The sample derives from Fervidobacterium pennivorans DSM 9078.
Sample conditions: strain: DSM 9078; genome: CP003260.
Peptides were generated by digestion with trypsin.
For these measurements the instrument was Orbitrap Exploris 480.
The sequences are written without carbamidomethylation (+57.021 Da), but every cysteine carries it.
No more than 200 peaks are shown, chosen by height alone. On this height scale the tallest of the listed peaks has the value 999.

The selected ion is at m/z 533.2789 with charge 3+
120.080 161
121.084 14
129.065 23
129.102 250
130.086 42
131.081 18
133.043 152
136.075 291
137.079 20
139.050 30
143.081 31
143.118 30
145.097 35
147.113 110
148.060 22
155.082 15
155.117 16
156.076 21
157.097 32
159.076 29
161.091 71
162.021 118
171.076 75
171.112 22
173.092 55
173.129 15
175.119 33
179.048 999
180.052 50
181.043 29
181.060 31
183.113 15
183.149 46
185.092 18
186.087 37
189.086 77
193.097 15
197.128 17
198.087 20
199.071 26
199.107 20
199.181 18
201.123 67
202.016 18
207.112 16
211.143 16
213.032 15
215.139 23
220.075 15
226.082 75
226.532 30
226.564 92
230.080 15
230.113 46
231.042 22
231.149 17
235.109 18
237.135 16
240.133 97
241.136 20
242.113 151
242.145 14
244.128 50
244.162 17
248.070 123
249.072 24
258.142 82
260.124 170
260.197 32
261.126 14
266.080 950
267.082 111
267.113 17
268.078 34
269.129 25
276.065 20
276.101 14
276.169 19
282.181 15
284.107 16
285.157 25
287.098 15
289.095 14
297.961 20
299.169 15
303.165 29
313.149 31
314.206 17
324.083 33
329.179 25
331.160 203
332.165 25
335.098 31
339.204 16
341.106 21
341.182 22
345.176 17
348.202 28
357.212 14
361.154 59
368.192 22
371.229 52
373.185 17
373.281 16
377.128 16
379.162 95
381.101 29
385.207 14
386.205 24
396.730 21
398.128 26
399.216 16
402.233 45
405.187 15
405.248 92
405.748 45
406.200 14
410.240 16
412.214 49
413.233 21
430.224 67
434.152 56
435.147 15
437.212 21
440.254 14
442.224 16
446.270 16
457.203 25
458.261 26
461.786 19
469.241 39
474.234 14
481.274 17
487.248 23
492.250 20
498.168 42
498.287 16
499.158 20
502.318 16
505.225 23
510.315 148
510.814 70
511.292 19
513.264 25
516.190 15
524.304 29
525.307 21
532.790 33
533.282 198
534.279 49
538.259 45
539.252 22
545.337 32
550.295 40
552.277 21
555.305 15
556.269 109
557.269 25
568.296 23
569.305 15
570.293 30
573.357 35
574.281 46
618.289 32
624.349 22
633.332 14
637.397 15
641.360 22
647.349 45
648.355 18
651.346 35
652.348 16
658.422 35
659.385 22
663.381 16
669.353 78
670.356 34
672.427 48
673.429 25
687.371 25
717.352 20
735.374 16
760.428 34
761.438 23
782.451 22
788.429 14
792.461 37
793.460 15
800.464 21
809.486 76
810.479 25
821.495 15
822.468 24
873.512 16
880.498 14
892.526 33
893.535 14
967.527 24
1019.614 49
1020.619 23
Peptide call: ENDGYPLHVAEIIK
Confidence: 90%
Theoretical neutral mass: 1596.8148 Da
Precursor mass error: +0.1 ppm
Bond coverage: 9 of 13
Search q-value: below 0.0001
From protein: 2-oxoacid:ferredoxin oxidoreductase, beta subunit (Ferpe_0350, H9UAE8)
Protein positions: 154-167
Specificity: one end was not made by the enzyme
Residues whose order the peaks leave open: E1-Y5
What each peak is:
136.075	imm. Y
129.102	y1-H2O
510.315	y9 2+
147.113	y1
405.248	y7 2+
669.353	y12-NH3 2+
809.486	y7
226.082	b2-H2O
510.814	y9 2+ isotope
1019.614	y9
672.427	y6
405.748	y7 2+ isotope
130.086	y1-NH3
792.461	y7-NH3
573.357	y5
260.197	y2
398.128	b4-H2O
673.429	y6 isotope
1020.619	y9 isotope
341.106	b3-H2O
396.730	y7-NH3 2+
717.352	b13-H2O 2+
137.079	imm. Y isotope
461.786	y8 2+
373.281	y3
502.318	y4
793.460	y7-NH3 isotope